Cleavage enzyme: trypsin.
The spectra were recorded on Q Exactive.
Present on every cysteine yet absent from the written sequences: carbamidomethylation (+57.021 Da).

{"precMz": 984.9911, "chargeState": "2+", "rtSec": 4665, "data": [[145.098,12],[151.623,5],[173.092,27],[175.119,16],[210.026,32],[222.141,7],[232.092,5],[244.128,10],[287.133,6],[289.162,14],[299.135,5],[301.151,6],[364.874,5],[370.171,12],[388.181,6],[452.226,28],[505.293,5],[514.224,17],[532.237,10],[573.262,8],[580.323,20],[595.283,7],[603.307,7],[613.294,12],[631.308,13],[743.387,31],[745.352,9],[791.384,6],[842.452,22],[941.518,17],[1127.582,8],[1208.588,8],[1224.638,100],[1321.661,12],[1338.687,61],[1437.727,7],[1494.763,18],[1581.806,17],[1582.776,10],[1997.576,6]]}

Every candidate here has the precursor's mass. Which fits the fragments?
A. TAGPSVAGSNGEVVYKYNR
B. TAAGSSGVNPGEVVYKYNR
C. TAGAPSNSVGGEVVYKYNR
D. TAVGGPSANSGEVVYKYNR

Pick B, TAAGSSGVNPGEVVYKYNR. For the b and y ions, the match counts are 9 for A, 20 for B, 10 for C and 9 for D.

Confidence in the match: 0.99
Assigned peaks: y1 +R (175.119); y2 +N (289.162); y3 +Y (452.226); y4 +K (580.323); y5 +Y (743.387); y6 +V (842.452); y7 +V (941.518); y9 +GE (1127.582); y10 +P (1224.638); y11 +N (1338.687); y12 +V (1437.727); y13 +G (1494.763); y14 +S (1581.806); b2 +TA (173.092); b3 +A (244.128); b4 +G (301.151); b5 +S (388.181); b7 +SG (532.237); b8 +V (631.308); b9 +N (745.352); y11-NH3 (1321.661); b5-H2O (370.171); b7-H2O (514.224); b8-H2O (613.294); b14-H2O (1208.588); a2 (145.098); a8 (603.307); internal-GSS (232.092); internal-AAGS (287.133)